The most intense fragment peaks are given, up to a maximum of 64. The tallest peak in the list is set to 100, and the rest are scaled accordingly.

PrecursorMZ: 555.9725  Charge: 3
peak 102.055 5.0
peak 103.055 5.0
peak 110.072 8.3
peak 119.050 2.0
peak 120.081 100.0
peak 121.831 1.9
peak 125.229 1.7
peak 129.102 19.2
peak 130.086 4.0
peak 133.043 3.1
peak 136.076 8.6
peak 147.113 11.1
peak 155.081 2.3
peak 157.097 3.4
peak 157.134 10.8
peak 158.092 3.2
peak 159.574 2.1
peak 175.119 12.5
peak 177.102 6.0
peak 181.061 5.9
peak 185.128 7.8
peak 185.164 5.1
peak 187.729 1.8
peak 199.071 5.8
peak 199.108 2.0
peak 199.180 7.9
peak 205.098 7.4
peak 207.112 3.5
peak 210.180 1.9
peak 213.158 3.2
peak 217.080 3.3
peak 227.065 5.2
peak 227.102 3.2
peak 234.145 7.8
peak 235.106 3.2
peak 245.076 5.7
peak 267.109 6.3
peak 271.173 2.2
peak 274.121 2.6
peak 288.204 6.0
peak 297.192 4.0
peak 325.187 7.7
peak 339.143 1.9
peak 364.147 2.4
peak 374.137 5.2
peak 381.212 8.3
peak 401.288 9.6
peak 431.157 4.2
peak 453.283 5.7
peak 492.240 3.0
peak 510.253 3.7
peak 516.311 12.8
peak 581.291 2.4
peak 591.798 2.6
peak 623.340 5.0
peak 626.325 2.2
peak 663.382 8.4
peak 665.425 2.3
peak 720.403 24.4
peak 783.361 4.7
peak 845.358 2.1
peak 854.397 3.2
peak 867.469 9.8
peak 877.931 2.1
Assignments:
immonium F 120.081
y(1)-H2O 129.102
y(1) 147.113
y(3) 381.212
y(2) 234.145
int. PGGI 325.187
a(2) 185.164
y(5) 623.340
immonium E 102.055
y(6) 783.361
y(1)-NH3 130.086
y(4) 510.253
y(7) 854.397
b(2) 213.158
immonium C(cam) 133.043
y(4)-H2O 492.240
int. EFS 364.147
b(7) 665.425
Assignment: VLKPGGIFAC(cam)LEFSK, 99%
PTMs: carbamidomethylation on C10
Mass error: -0.2 ppm
Backbone bonds with an ion: 9 of 14
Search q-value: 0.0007
Protein: 2-methoxy-6-polyprenyl-1,4-benzoquinol methylase, mitochondrial (COQ5, A0AAV5QVW1)
Observed mass: 1664.896 Da

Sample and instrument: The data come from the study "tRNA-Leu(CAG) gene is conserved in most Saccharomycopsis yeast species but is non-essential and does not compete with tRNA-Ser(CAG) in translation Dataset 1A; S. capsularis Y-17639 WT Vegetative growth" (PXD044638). The sample analysed here came from Saccharomycopsis capsularis. Experimental condition: strain: NRRL Y-17639; genotype: wild type; material: cells; medium: YPD agar; time: vegetative growth, 3 days. The protease here was trypsin. The experiment used Q Exactive as its mass spectrometer. Multiply charged fragments may be listed at their singly charged m/z, since the data were charge-deconvoluted.